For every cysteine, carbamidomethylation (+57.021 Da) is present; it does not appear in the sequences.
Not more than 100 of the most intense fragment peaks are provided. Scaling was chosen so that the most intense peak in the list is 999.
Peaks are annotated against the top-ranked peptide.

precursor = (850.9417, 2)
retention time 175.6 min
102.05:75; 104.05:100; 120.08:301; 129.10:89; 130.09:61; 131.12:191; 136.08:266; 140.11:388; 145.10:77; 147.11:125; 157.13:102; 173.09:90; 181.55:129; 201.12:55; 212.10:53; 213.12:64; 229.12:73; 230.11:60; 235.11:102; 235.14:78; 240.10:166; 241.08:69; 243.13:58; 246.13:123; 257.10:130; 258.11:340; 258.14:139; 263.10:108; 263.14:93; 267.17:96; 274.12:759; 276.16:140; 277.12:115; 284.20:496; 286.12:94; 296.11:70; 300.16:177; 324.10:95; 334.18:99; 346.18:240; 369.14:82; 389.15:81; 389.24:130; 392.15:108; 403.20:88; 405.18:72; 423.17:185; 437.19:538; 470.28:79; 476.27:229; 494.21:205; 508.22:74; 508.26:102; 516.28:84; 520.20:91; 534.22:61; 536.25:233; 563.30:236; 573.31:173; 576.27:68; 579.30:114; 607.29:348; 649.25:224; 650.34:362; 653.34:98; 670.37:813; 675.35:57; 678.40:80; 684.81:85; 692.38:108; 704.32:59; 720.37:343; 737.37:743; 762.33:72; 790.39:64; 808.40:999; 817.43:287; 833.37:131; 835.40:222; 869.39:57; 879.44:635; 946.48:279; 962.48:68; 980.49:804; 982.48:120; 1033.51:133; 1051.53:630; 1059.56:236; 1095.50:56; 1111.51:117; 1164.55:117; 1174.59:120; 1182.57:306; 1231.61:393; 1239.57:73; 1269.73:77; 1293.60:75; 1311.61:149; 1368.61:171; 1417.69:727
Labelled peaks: 573.31 = y5; 670.37 = y6; 817.43 = y7; 946.48 = y8; 1059.56 = y9; 1174.59 = y10; 1231.61 = y11; 1417.69 = y12; 284.20 = b2; 470.28 = b3; 653.34 = y6-NH3; 267.17 = b2-NH3; 102.05 = imm E; 120.08 = imm F
Leading candidate: VK[+56.0262]WGDIEFPPPFGR
How sure: highly likely, 90%
Competing matches: none found
Precursor error: -2.0 ppm; Order not fixed by the main ion series: V1-K2, P10-R14

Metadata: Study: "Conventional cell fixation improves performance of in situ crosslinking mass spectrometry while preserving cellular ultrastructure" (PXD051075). Species in the dataset: Escherichia coli and Homo sapiens. Sample details: strain: A549; material: cells; treatment: no fixation; dose: 1 mM labeling reagent; time: 30 min labeling; medium: Ham's F-12K with 10% FBS. The protein sample was treated with trypsin for digestion. Fragment spectra were generated by HCD and measured on Orbitrap Eclipse.